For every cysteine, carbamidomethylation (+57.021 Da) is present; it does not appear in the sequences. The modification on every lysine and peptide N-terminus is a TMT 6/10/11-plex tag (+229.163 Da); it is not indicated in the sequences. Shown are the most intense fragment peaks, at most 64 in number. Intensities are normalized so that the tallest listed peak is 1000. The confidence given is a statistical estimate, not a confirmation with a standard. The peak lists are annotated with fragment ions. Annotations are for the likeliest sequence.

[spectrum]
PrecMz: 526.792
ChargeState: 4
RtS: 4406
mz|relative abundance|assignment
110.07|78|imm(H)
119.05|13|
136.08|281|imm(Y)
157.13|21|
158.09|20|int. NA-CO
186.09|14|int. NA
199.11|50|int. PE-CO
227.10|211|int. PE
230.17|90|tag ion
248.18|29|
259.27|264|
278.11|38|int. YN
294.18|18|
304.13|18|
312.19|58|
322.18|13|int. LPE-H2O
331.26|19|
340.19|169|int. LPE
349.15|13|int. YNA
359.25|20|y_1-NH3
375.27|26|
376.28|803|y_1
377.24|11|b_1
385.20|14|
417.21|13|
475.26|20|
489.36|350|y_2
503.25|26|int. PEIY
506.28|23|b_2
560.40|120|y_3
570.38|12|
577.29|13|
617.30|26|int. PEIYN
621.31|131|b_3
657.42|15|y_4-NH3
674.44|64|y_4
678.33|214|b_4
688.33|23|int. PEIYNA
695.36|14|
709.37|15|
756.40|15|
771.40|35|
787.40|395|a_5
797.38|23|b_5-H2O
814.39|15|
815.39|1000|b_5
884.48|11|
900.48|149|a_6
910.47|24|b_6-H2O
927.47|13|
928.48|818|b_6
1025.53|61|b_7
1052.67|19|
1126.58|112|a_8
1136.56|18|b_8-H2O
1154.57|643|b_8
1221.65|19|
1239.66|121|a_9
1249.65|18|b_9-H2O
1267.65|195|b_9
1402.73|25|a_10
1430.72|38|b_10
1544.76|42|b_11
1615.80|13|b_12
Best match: FEDGHLPEIYNAIK, 0.99
PTMs: only the fixed ones | Formula: C92[13C]8H152N20[15N]2O27 | Matched intensity: 90% | Backbone bonds with an ion: 13 of 13 | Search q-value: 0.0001 | Order taken from the database: none

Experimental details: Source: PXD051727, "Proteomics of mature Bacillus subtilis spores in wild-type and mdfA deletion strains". The biological material was derived from Bacillus subtilis PY79. Conditions of this sample: strain: PY79; material: mature spores; extract: high pH reversed-phase peptide fraction; fraction: 4. Proteins were subjected to digestion with trypsin. Acquisition was done on Orbitrap Fusion.